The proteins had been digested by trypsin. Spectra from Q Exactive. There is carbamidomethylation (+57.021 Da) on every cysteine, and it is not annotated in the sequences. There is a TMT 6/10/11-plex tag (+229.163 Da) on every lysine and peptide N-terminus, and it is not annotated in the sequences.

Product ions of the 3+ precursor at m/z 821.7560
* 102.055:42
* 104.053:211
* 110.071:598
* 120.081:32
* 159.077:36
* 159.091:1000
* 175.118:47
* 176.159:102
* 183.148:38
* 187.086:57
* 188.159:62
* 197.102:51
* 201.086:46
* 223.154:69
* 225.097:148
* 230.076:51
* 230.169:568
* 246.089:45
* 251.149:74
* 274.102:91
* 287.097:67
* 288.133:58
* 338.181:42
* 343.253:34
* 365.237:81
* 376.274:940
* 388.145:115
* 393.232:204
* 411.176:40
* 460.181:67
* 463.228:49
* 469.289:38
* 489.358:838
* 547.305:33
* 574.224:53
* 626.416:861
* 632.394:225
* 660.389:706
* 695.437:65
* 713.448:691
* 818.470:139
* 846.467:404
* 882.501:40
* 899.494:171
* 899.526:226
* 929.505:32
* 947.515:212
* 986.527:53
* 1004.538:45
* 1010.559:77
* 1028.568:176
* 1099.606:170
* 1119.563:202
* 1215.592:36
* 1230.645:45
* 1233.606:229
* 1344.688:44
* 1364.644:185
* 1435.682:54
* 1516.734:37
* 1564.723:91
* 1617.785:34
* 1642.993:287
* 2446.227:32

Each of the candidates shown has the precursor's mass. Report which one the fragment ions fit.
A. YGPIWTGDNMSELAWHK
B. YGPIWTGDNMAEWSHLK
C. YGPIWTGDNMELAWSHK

The answer is B, YGPIWTGDNMAEWSHLK.

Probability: 99%
Ions assigned:
* 376.274 = y1
* 489.358 = y2
* 626.416 = y3
* 713.448 = y4
* 899.526 = y5
* 1028.568 = y6
* 1099.606 = y7
* 1230.645 = y8
* 1344.688 = y9
* 1516.734 = y11
* 1617.785 = y12
* 393.232 = b1
* 547.305 = b3
* 660.389 = b4
* 846.467 = b5
* 947.515 = b6
* 1004.538 = b7
* 1119.563 = b8
* 1233.606 = b9
* 1364.644 = b10
* 1435.682 = b11
* 1564.723 = b12
* 695.437 = y4-H2O
* 882.501 = y5-NH3
* 1010.559 = y6-H2O
* 929.505 = b6-H2O
* 986.527 = b7-H2O
* 1215.592 = b9-H2O
* 365.237 = a1
* 632.394 = a4
* 818.470 = a5
* 159.077 = internal-TG
* 197.102 = internal-SH-CO
* 201.086 = internal-AE
* 223.154 = internal-HL-CO
* 225.097 = internal-SH
* 230.076 = internal-DN
* 246.089 = internal-NM
* 251.149 = internal-HL
* 274.102 = internal-TGD
* 287.097 = internal-GDN
* 288.133 = internal-WT
* 338.181 = internal-SHL
* 388.145 = internal-TGDN
* 411.176 = internal-WSH
* 460.181 = internal-WTGD
* 102.055 = Imm-E
* 104.053 = Imm-M
* 110.071 = Imm-H
* 159.091 = Imm-W
* 230.169 = intact tag